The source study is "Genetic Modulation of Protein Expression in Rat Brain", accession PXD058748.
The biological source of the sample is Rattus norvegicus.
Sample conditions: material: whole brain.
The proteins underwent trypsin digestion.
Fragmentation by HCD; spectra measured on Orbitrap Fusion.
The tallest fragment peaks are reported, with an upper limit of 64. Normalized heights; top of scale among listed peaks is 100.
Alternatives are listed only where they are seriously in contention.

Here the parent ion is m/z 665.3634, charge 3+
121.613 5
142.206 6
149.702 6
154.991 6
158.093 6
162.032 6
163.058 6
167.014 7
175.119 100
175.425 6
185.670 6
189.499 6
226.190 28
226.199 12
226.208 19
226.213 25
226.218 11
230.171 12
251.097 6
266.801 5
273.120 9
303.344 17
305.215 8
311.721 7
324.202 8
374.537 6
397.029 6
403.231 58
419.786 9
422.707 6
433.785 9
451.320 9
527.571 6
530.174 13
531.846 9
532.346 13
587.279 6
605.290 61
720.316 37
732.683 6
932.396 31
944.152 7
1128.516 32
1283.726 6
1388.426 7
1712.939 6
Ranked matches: {"[TMTpro]-K[TMTpro]EPVPDDSDLDR": "99%"}
Calculated mass: 1993.0613 Da
Backbone bonds with an ion: 6 of 11
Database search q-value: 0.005
Precursor neutral mass: 1993.068 Da
Order taken from the database: K1-E2, P3-V4, P5-D6, S8-D9, L10-D11
Labelled peaks:
121.613 5 ?
142.206 6 ?
149.702 6 ?
154.991 6 ?
158.093 6 y1-NH3
162.032 6 ?
163.058 6 ?
167.014 7 ?
175.119 100 y1
175.425 6 ?
185.670 6 ?
189.499 6 ?
226.190 28 ?
226.199 12 ?
226.208 19 ?
226.213 25 ?
226.218 11 ?
230.171 12 ?
251.097 6 ?
266.801 5 ?
273.120 9 y2-NH3
303.344 17 ?
305.215 8 intact tag
311.721 7 ?
324.202 8 ?
374.537 6 ?
397.029 6 ?
403.231 58 y3
419.786 9 ?
422.707 6 ?
433.785 9 b2++
451.320 9 ?
527.571 6 ?
530.174 13 internal-PDDSD
531.846 9 b4++
532.346 13 ?
587.279 6 y5-H2O
605.290 61 y5
720.316 37 y6
732.683 6 ?
932.396 31 y8
944.152 7 ?
1128.516 32 y10
1283.726 6 ?
1388.426 7 ?
1712.939 6 ?